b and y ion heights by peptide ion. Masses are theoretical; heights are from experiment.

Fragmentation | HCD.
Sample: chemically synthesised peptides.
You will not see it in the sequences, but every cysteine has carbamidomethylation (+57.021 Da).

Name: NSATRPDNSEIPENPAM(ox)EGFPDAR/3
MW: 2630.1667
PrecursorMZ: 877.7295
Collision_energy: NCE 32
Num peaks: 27
175.119 7 y1
202.082 11 b2
246.156 75 y2
273.119 3 b3
374.167 4 b4
458.236 34 y4
530.268 8 b5
536.736 6 b10²⁺
553.750 24 y10²⁺
605.304 5 y5
610.772 6 y11²⁺
662.326 24 y6
723.820 26 y13²⁺
742.348 18 b7
791.368 20 y7
856.391 4 b8
938.404 14 y8
943.423 8 b9
1009.441 8 y9
1072.465 100 b10
1106.494 36 y10
1185.549 80 b11
1220.536 9 y11
1349.579 4 y12
1411.645 7 b13
1446.632 19 y13
1525.688 17 b14

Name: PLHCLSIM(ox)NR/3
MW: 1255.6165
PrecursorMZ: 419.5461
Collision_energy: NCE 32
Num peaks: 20
174.605 8 b3²⁺
175.119 30 y1
211.144 5 b2
218.602 2 y3²⁺
254.620 37 b4²⁺
275.144 7 y4²⁺
289.162 36 y2
311.163 8 b5²⁺
348.203 54 b3
354.679 20 b6²⁺
436.197 100 y3
508.234 52 b4
523.747 10 y8²⁺
549.281 41 y4
621.318 13 b5
636.313 64 y5
708.350 25 b6
749.397 11 y6
821.434 1 b7
909.428 12 y7

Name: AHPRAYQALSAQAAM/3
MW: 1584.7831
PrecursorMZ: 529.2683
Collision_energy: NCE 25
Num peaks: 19
150.058 56 y1
209.103 19 b2
221.095 25 y2
292.133 3 y3
412.712 1 b7²⁺
448.230 7 b8²⁺
504.772 18 b9²⁺
533.294 2 b5
548.288 24 b10²⁺
583.807 20 b11²⁺
647.836 100 b12²⁺
683.355 87 b13²⁺
696.358 2 b6
718.873 23 b14²⁺
824.416 3 b7
895.453 3 b8
1008.537 5 b9
1095.569 1 b10
1166.607 4 b11

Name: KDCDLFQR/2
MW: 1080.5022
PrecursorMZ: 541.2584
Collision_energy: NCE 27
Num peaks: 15
175.119 15 y1
244.129 13 b2
303.178 7 y2
404.160 3 b3
419.697 3 y6²⁺
450.246 14 y3
477.211 1 y7²⁺
519.187 21 b4
563.330 34 y4
632.271 6 b5
678.357 15 y5
779.339 5 b6
838.388 47 y6
907.398 5 b7
953.415 100 y7

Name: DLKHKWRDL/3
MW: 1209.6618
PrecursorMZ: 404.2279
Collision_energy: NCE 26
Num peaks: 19
132.102 9 y1
229.118 6 b2
247.129 1 y2
247.640 4 b4²⁺
311.687 15 b5²⁺
357.213 1 b3
359.206 25 y5²⁺
403.230 9 y3
404.727 4 b6²⁺
427.735 65 y6²⁺
482.777 9 b7²⁺
491.783 100 y7²⁺
494.272 4 b4
540.291 11 b8²⁺
548.325 18 y8²⁺
589.309 53 y4
622.367 1 b5
717.404 25 y5
854.463 8 y6